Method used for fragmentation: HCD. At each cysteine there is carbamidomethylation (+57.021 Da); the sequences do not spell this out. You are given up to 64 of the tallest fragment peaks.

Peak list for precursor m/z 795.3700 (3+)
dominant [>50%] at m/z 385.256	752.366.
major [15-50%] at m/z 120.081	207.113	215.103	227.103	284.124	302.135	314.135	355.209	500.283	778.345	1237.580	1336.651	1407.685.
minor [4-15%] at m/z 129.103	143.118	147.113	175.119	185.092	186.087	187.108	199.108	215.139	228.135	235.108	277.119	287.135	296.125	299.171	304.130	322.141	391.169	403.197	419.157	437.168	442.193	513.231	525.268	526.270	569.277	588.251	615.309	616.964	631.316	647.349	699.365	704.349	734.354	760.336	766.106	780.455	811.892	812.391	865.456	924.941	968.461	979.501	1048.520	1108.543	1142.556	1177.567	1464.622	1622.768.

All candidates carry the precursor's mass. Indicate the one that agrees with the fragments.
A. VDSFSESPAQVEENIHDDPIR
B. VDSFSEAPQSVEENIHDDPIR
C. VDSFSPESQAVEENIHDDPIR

C
The number of matched b and y ions is 14 for A, 14 for B and 18 for C.

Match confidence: secure, 99%
Annotation: y1 +R 175.12 | y3 +PI 385.26 | y4 +D 500.28 | y5 +D 615.31 | y6 +H 752.37 | y7 +I 865.46 | y8 +N 979.50 | y9 +E 1108.54 | y10 +E 1237.58 | y11 +V 1336.65 | y12 +A 1407.69 | y12(2+) 704.35 | y14 +SQ 1622.77 | y14(2+) 811.89 | y16(2+) +PE 924.94 | y17(2+) +S 968.46 | b2 +VD 215.10 | b3 +S 302.14 | y6-H2O 734.35 | b3-H2O 284.12 | a2 187.11 | internal-SP 185.09 | internal-PE-CO 199.11 | internal-SF-CO 207.11 | internal-PE 227.10 | internal-NI 228.14 | internal-SF 235.11 | internal-SQA 287.14 | internal-SPE-H2O 296.13 | internal-SFS-H2O 304.13 | internal-SPE 314.14 | internal-SFS 322.14 | internal-DSFS 437.17 | internal-PESQ 442.19 | internal-PESQA 513.23 | immonium F 120.08 | y14(2+) isotope 812.39
Likely also present: ALNLEGCALSQGSLR (2+, m/z 794.91): b3 299.17 | y6 647.35 | y10 1048.52 | y11 1177.57